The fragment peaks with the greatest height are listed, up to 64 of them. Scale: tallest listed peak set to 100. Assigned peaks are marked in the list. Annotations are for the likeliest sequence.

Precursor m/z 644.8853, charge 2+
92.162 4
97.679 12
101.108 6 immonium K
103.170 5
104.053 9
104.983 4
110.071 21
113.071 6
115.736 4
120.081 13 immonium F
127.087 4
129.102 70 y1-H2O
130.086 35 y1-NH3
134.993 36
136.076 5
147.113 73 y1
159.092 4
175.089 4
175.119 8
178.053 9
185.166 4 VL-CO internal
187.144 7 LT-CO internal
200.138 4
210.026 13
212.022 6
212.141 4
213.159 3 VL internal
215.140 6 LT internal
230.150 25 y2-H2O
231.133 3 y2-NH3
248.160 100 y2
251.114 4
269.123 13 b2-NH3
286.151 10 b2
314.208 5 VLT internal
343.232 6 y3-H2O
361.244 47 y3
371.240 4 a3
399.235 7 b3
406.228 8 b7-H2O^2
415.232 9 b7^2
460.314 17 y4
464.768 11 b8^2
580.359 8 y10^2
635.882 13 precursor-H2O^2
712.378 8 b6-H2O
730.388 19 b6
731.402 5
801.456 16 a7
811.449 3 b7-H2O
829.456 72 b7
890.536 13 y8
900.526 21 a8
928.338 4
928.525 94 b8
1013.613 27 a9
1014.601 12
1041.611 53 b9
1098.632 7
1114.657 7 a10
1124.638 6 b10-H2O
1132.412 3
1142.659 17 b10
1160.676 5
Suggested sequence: ERIPFSVVLTK [99%]
Modified residues: none
Elemental formula: C60H101N15O16
Monoisotopic mass: 1287.7551 Da
Mass error: +0.8 ppm
Explained intensity: 81%
Cleavages seen: 8 of 10
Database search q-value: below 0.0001
Protein match: G domain-containing protein (LtaPh_3232400, A0A640KQH9)
Protein positions: 205-215
Measured neutral mass: 1287.756 Da

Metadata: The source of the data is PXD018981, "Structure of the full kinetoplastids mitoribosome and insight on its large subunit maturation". The study covers Leishmania tarentolae and Trypanosoma cruzi cruzi. Cleavage enzyme: trypsin. Fragmentation was carried out by HCD, with Q Exactive as the instrument.